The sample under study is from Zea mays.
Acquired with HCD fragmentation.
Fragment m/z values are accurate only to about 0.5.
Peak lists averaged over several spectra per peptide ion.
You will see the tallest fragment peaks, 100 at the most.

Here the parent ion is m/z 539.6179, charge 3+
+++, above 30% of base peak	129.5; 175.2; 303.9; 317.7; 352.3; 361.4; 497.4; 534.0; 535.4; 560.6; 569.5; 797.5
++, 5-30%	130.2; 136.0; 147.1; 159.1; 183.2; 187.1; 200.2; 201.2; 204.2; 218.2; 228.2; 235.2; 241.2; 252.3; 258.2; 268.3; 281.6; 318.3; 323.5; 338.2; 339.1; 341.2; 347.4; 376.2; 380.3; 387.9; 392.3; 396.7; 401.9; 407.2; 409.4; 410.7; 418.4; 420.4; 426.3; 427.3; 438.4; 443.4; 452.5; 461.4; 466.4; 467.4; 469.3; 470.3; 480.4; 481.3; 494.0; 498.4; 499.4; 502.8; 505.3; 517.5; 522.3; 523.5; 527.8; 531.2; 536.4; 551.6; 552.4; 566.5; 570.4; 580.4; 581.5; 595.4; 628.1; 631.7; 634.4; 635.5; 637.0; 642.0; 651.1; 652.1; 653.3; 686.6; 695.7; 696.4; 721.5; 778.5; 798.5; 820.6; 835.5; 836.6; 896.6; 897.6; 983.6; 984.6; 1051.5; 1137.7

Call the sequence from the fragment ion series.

Precursor record: m/z 539.6179 | charge 3+ | neutral mass 1615.832 Da.

Take water plus a proton (19.018) as the start and read the y series from the C-terminus:
y1 147.1: +128.1 = K/Q
y2 218.2: +71.1 = A
y4 480.4: +262.2 = a gap, perhaps D + F, or D + M(+15.99), or M + M, or V + Y
y5 595.4: +115.0 = D
y6 696.4: +101.0 = T
y7 797.5: +101.1 = T
y8 896.6: +99.1 = V
y9 983.6: +87.0 = S
From the last y ion up to MH+: 633.2 = a gap, not read here

The b series goes from the N-terminus, and its starting value is a proton (1.007):
b2 258.2: +257.2 = a gap, perhaps A + W, or E + K/Q, or R + T
b4 426.3: +168.1 = a gap, perhaps A + P
b5 497.4: +71.1 = A
b6 634.4: +137.0 = H
b7 721.5: +87.1 = S
b8 820.6: +99.1 = V
b(n) 1137.7: +317.1 = a gap, perhaps M + W

Reading, N- to C-terminus: [257.2][168.1]AHSVTTD[262.2]A(K/Q) (unresolved stretches are given as masses).

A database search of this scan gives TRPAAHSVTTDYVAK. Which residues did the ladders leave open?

TR accounts for the 257.2 gap (calc. 257.149).
PA accounts for the 168.1 gap (calc. 168.090).
YV accounts for the 262.2 gap (calc. 262.132).
Total: 1615.832 Da calculated, 1615.832 Da from the precursor.

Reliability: very high, 99%
Peak assignments:
b2++: 129.5
immonium Y: 136.0
y1: 147.1
y2-H2O: 200.2
y2: 218.2
b2: 258.2
b6++: 317.7
b3-NH3: 338.2
b7-H2O++: 352.3
b7++: 361.4
b8-H2O++: 401.9
b4-NH3: 409.4
b4: 426.3
b9-H2O++: 452.5
b9++: 461.4
a5: 469.3
y4: 480.4
b5: 497.4
b5 13C: 498.4
b10-H2O++: 502.8
parent-H2O+++: 534.0
b11-H2O++ or y10++: 560.6
b11++: 569.5
y5: 595.4
b6: 634.4
b12-H2O++: 642.0
b12++: 651.1
y6: 696.4
b7: 721.5
y7: 797.5
y7 13C: 798.5
b8: 820.6
y8: 896.6
y8 13C: 897.6
y9: 983.6
y9 13C: 984.6
b11: 1137.7